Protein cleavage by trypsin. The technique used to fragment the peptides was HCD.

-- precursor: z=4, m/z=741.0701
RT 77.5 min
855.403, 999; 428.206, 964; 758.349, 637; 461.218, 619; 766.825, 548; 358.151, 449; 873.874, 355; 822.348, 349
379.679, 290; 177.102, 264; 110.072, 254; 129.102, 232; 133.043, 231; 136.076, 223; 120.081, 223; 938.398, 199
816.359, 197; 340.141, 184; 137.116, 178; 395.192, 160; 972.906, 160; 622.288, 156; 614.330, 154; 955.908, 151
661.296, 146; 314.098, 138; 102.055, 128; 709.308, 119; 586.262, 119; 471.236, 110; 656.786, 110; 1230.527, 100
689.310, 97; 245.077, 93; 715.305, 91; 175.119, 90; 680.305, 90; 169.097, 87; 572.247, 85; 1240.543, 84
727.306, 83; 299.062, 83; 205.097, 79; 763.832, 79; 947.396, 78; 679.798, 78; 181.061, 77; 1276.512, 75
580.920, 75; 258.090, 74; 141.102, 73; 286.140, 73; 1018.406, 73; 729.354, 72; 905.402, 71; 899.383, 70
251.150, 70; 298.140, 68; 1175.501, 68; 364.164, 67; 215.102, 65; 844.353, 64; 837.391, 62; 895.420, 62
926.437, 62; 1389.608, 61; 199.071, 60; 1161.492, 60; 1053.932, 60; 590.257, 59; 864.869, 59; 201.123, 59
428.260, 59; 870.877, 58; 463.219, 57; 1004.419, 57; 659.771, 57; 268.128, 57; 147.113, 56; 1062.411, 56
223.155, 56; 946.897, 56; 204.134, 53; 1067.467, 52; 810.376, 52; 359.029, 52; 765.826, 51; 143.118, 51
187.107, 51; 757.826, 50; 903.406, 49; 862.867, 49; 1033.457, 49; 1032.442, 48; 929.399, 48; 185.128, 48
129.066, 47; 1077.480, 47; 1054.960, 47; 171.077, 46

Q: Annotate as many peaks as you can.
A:
- 147.113: y1+ +K
- 204.134: y2+ +G
- 364.164: y3+ +C(cam)
- 461.218: y4+ +P
- 590.257: y5+ +E
- 661.296: y6+ +A
- 758.349: y7+ +P
- 379.679: y7++
- 855.403: y8+ +P
- 428.206: y8++
- 926.437: y9+ +A
- 822.348: y15++
- 358.151: b3+ +GYH
- 471.236: b4+ +L
- 586.262: b5+ +N(deam)
- 715.305: b6+ +E
- 844.353: b7+ +E
- 659.771: b11++
- 709.308: b12++ +V
- 766.825: b13++ +D
- 816.359: b14++ +V
- 873.874: b15++ +D
- 938.398: b16++ +E
- 1018.406: b17++ +C(cam)
- 1053.932: b18++ +A
- 129.102: y1-H2O+
- 187.107: y2-NH3+
- 572.247: y5-H2O+
- 837.391: y8-H2O+
- 340.141: b3-H2O+
- 757.826: b13-H2O++
- 864.869: b15-H2O++
- 929.399: b16-H2O++
- 141.102: int. AP-CO
- 169.097: int. AP
- 215.102: int. VD
- 223.155: int. HL-CO
- 245.077: int. N(deam)E
- 251.150: int. HL
- 258.090: int. PC(cam)
- 298.140: int. PAE
- 395.192: int. PPAE
- 102.055: immonium E
- 110.072: immonium H
- 133.043: immonium C(cam)
- 136.076: immonium Y

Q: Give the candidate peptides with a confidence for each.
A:
1. GYHLN(deam)EEGTRC(cam)VDVDEC(cam)APPAEPC(cam)GK - very strong, 99%

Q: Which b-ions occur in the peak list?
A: b3, b4, b5, b6, b7, b11, b12, b13, b14, b15, b16, b17 and b18.

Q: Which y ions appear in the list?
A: y1, y2, y3, y4, y5, y6, y7, y8, y9 and y15.

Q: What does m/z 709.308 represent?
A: Peak m/z 709.308 -> b12++: the first 12 residues (GYHLNEEGTRCV), charge 2+.